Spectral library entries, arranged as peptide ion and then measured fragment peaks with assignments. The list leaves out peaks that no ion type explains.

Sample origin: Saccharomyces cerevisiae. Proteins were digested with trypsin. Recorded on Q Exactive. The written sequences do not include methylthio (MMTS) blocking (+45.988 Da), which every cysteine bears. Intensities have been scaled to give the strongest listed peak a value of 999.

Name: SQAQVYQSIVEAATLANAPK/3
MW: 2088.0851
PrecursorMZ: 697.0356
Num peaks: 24
200.102 351 internal-QA
201.123 292 internal-SI
216.097 997 b2
229.118 490 internal-VE
244.165 832 y2
287.134 274 b3
292.128 238 internal-YQ
315.202 322 y3
415.191 377 b4
429.244 306 y4
500.282 835 y5
514.260 781 b5
613.365 587 y6
677.323 377 b6
714.413 953 y7
785.451 981 y8
856.492 851 y9
874.401 453 b8-H2O
892.411 436 b8
968.511 243 y10-NH3
985.527 999 y10
987.494 243 b9-H2O
1005.499 234 b9
1084.593 814 y11
Certainty: near certain

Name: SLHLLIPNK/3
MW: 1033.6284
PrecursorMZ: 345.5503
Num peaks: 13
84.081 50 imm K-NH3
86.097 999 imm L/I
110.071 144 imm H
129.102 122 y1-H2O
130.086 44 y1-NH3
147.112 105 y1
212.102 80 internal-PN
251.150 85 internal-LH
261.154 100 y2
338.182 168 b3
358.207 288 y3
451.266 272 b4
564.347 90 b5
Certainty: near certain

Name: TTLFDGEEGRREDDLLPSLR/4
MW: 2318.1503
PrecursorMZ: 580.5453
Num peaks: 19
175.106 857 a2
175.121 383 y1
185.091 483 b2-H2O
187.143 320 internal-TL-CO
203.101 585 b2
215.137 77 internal-TL
236.647 164 y4(2+)
298.175 262 b3-H2O
455.260 98 y4-NH3
472.287 607 y4
585.372 143 y5
619.642 81 y16(3+)
619.975 169 y16(3+) M+1
668.662 882 y17(3+)
696.326 339 b12(2+)
698.455 690 y6
706.357 999 y18(3+)
740.037 184 y19(3+)
813.480 410 y7
Certainty: near certain

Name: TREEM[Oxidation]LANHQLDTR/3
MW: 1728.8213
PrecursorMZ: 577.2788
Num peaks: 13
175.119 64 y1
242.151 40 internal-QL
276.166 999 y2
332.142 34 b5(2+)
391.193 69 y3
504.277 70 y4
632.333 171 y5
769.394 69 y6
776.355 38 b6
847.393 40 b7
883.449 40 y7
897.445 141 b8-CH4SO
961.431 68 b8
Certainty: near certain

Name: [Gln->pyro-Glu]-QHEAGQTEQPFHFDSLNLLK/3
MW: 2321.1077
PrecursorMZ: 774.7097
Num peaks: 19
187.144 85 y3(2+)
221.103 382 a2
249.098 999 b2
260.196 284 y2
350.146 119 a3
378.140 768 b3
449.177 406 b4
506.199 295 b5
634.254 228 b6
665.860 72 y11(2+)
717.293 83 b7-H2O
853.352 66 b15-NH3(2+)
937.477 173 y16(2+)
949.531 253 y8
975.415 149 b17(2+)
992.401 238 b9
1086.597 139 y9
1087.594 153 y9 M+1
1330.701 283 y11
Certainty: near certain

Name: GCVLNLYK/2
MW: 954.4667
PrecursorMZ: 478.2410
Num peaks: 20
72.081 999 imm V
84.081 279 imm K-NH3
86.097 858 imm L/I
129.102 278 y1-H2O
130.086 157 y1-NH3
136.075 213 imm Y
147.112 277 y1
179.030 357 a2
185.164 51 internal-VL-CO
207.025 212 b2
213.158 54 internal-VL
228.134 234 internal-LN
306.095 94 b3
310.175 291 y2
327.201 121 internal-VLN
341.217 135 internal-LNL
423.259 109 y3
537.300 272 y4
650.384 499 y5
749.449 220 y6
Certainty: near certain